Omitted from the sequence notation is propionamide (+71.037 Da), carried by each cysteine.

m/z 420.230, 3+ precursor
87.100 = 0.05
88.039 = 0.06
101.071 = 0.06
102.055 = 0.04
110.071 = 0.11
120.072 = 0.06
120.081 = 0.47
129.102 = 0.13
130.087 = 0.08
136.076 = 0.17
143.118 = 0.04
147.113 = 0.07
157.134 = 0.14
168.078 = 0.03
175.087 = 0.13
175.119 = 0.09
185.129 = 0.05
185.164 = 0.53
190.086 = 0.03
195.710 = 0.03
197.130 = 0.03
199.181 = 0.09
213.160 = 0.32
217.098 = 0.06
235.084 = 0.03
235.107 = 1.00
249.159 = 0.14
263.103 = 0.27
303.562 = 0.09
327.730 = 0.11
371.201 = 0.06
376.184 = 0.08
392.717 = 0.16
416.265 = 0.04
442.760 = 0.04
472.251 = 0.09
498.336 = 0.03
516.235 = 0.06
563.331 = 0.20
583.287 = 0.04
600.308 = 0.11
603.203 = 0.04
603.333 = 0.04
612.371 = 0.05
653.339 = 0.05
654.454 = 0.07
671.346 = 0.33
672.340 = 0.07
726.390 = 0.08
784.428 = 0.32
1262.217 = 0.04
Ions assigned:
mz,ion
88.039,a1
101.071,immonium Q
110.071,immonium H
120.081,immonium F
129.102,y1-H2O
130.087,y1-NH3
147.113,y1
157.134,int LA-CO
185.129,int LA
185.164,int LV-CO
213.160,int LV
235.107,a2
263.103,b2
371.201,y3
376.184,b3
392.717,y7++
472.251,y4
563.331,y10-H2O++
583.287,y5-NH3
600.308,y5
653.339,y6-H2O
671.346,y6
784.428,y7
Likeliest peptide: DFLVLAQTHSK
Certainty: high
Runners-up: none
Chemical formula: C57H91N15O17
Theoretical neutral mass: 1257.6717 Da
Intensity explained: 73%
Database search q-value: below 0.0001
Protein match: Oxysterol-binding protein (OSBP, E1BPW1)
Residues: 280-290

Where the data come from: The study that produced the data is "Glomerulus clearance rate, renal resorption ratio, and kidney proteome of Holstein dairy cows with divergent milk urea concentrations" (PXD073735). The sample derives from Bos taurus. Sample details: strain: German Holstein; material: kidney cortex and medulla; medium: total mixed ration, 15% crude protein. Protease: trypsin. Run on Q Exactive HF.